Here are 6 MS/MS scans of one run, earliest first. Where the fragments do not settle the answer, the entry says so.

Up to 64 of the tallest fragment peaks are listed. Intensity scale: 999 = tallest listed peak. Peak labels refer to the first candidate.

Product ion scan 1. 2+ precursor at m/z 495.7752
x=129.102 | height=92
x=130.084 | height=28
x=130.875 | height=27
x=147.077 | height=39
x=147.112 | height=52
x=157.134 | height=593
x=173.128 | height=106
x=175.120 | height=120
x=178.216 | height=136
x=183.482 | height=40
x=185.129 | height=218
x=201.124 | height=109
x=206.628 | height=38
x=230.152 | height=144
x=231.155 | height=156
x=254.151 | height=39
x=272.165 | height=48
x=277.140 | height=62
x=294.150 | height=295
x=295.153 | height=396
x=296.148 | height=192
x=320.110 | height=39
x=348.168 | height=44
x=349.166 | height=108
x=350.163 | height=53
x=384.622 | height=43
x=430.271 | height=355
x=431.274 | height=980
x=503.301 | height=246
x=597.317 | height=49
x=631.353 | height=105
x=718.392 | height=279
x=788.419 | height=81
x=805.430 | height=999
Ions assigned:
a2 157.134
y1 175.120
b2 185.129
internal LS 201.124
b3-H2O 254.151
b3 272.165
y4 503.301
y5 631.353
y6 718.392
y7 805.430
Call: ALSSQTQVR picked at isotope +1
Estimated confidence: 99%
Formula: C40H72N14O15 | Theoretical neutral mass: 988.5302 Da | Bond coverage: 5 of 8

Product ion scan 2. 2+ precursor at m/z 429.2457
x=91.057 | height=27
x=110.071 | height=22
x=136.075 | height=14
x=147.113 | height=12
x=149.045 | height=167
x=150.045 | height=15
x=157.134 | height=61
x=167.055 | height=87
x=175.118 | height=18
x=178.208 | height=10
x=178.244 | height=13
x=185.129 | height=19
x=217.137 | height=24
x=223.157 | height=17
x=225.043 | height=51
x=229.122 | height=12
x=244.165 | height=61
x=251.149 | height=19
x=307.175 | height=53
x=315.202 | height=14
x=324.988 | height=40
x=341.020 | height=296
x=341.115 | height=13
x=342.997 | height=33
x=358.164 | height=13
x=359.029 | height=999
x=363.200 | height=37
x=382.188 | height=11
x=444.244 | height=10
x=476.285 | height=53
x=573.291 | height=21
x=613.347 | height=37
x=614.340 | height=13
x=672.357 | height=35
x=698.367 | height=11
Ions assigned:
y1 147.113
a2 157.134
b2 185.129
y2 244.165
y3 315.202
y4 444.244
y5 573.291
y6 672.357
Call: ALVEEAPK picked at isotope +1
Estimated confidence: 85%
Formula: C38H65N9O13 | Theoretical neutral mass: 855.4702 Da | Bond coverage: 6 of 7

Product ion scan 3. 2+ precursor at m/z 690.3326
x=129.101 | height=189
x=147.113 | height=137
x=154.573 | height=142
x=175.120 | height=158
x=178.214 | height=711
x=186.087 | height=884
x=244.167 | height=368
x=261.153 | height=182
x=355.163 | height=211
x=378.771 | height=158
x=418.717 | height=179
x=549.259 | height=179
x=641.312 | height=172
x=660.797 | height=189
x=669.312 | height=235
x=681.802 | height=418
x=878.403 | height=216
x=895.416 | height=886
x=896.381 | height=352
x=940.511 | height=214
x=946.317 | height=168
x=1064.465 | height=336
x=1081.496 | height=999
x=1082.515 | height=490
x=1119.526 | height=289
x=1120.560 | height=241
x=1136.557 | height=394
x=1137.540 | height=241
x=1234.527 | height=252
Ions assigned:
y1-H2O 129.101
y1 147.113
b2 186.087
y2 261.153
y8-NH3 878.403
y8 895.416
y9-NH3 1064.465
y9 1081.496
b10 1119.526
Call: ANIWGVEPTENK + a sodium ion in place of a proton (+21.982 Da) (site open)
Estimated confidence: 40%

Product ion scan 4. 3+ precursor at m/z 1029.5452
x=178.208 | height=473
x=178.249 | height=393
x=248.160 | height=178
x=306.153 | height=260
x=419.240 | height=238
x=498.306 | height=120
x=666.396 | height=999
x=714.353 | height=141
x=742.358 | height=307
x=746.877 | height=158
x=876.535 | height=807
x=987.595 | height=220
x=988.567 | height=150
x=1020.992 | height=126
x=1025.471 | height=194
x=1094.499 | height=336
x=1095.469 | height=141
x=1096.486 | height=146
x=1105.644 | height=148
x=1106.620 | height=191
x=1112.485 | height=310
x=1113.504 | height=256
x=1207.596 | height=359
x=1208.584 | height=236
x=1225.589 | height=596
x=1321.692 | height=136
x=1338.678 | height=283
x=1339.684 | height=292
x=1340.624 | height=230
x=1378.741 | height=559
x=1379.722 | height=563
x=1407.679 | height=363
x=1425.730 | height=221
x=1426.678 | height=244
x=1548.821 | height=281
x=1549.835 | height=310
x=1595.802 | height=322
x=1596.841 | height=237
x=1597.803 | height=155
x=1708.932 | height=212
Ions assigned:
b14 1321.692
b15 1378.741
y13 1379.722
Call: RPPPPPSAGGGPPRGDAAAALPTAGMAHLQ[Deamidated]LR picked at isotope +1
Estimated confidence: 25%
Other contenders: RPPPPPSAGGGPPRGDAAAALPTAGMAHLQLR picked at isotope +2 [15%]; GTPDGNGGGGGGSRPTSVIGYPVAVTHKVHVR [15%]

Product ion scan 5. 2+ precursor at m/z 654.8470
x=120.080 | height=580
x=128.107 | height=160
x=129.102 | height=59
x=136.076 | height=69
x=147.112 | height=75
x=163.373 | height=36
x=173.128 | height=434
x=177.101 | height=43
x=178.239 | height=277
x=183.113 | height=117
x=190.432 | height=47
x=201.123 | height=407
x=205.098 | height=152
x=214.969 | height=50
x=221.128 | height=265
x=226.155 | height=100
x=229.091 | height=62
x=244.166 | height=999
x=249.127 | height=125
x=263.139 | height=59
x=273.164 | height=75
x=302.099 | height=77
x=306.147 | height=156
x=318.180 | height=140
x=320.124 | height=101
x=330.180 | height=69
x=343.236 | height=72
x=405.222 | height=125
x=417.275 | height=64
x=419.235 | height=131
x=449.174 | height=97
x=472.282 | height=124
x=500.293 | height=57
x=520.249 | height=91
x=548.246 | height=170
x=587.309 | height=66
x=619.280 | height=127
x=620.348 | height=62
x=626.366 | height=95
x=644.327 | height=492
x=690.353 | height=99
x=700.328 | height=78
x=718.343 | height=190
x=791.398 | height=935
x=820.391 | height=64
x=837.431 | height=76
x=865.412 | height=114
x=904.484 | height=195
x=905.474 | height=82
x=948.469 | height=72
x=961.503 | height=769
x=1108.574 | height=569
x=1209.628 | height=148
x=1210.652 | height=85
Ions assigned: -
Call: no confident match

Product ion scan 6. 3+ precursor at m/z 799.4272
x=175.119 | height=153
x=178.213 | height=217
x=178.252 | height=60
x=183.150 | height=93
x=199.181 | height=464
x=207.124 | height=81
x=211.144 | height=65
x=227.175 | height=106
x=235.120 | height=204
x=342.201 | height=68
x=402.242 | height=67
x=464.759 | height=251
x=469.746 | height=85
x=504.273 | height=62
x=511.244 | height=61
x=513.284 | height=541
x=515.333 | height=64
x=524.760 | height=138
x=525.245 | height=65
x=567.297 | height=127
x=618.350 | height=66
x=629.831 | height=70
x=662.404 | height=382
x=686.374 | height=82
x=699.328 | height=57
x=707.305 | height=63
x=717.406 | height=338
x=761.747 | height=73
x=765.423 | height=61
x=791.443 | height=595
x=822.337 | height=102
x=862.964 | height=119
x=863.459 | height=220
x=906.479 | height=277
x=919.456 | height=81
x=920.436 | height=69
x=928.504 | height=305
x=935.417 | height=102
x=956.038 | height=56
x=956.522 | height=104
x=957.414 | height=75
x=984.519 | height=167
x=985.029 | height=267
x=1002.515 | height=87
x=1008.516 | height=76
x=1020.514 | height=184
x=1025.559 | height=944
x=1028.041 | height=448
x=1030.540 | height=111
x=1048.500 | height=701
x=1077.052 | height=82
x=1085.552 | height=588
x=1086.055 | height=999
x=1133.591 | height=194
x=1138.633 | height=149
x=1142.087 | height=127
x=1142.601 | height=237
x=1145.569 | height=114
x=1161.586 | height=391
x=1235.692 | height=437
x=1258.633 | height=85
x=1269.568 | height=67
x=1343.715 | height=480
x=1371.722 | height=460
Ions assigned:
y1 175.119
internal IP-CO 183.150
a2 199.181
internal PH-CO 207.124
internal IP 211.144
b2 227.175
internal PH 235.120
b3 342.201
y3 402.242
y7^2 464.759
y8-H2O^2 504.273
y8^2 513.284
y4 515.333
y10^2 618.350
y5 662.404
y6 791.443
y14^2 862.964
y14^2 13C 863.459
y15^2 906.479
y7 928.504
y17^2 984.519
y17^2 13C 985.029
y8-NH3 1008.516
y8 1025.559
y18^2 1028.041
b10 1048.500
y19-NH3^2 1077.052
y19^2 1085.552
y19^2 13C 1086.055
y20-NH3^2 1133.591
y9 1138.633
y20^2 1142.087
b11 1161.586
y10 1235.692
b12 1258.633
a13 1343.715
b13 1371.722
Call: LLDSGVSPQEIPLPHEFLINR and a sodium ion in place of a proton (+21.982 Da), position not fixed by the fragments
Estimated confidence: 90%

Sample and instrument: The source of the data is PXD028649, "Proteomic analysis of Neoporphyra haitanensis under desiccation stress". The specimen is from Pyropia haitanensis. Proteolysis: trypsin. For these measurements the instrument was Orbitrap Fusion Lumos and fragmentation was done by HCD.